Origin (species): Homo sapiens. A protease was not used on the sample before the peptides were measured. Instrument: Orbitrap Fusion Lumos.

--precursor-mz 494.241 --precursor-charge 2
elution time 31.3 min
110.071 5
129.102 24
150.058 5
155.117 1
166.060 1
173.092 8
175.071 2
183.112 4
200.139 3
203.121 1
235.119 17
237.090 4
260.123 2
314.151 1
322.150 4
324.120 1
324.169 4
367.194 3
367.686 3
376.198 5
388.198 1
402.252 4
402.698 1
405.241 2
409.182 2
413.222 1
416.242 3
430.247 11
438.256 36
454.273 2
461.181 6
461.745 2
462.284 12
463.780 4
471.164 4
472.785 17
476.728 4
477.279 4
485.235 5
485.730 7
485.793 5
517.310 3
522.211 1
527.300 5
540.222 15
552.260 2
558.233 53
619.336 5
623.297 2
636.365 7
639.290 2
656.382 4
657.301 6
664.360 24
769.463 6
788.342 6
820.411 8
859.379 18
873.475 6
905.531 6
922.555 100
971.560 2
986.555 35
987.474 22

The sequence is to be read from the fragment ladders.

The precursor appears at m/z 494.241 with charge 2+; its neutral mass is 986.467 Da.

y-ion ladder, read starting at the C-terminus, from H2O plus a proton (19.018):
y1 150.058: +131.040 = M
y2 237.090: +87.032 = S
y3 324.120: +87.030 = S
y4 461.181: +137.061 = H
y5 558.233: +97.052 = P
y6 657.301: +99.068 = V
y7 788.342: +131.041 = M
y8 859.379: +71.037 = A
Delta mass, final y ion to intact peptide (MH+): 128.10 = K

The b series goes from the N-terminus, and its starting value is a proton (1.007):
b2 200.139: +199.132 = maybe A + K; order not shown
b4 430.247: +230.108 = maybe E + T, or M + V; order not shown
b5 527.300: +97.053 = P
b6 664.360: +137.060 = H
From the end of the b ladder to the whole peptide (MH+, less water): 305.10 = unidentified residues

The matched peptide is KAMVPHSSM, calculated mass 986.468 Da.

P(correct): 99%
Labelled peaks:
* 558.233 = y5
* 664.360 = b6
* 987.474 = precursor
* 859.379 = y8
* 540.222 = y5-H2O
* 430.247 = b4
* 820.411 = b8-H2O
* 636.365 = a6
* 485.730 = precursor-NH3^2
* 461.181 = y4
* 788.342 = y7
* 657.301 = y6
* 110.071 = immonium H
* 376.198 = b7^2
* 527.300 = b5
* 485.235 = precursor-H2O^2
* 150.058 = y1
* 237.090 = y2
* 324.169 = b6-NH3^2
* 322.150 = int PHS
* 402.252 = a4
* 183.112 = b2-NH3
* 367.686 = b7-NH3^2
* 367.194 = b7-H2O^2
* 200.139 = b2
* 639.290 = y6-H2O
* 409.182 = int PHSS
* 314.151 = b3-NH3
* 413.222 = b4-NH3
* 324.120 = y3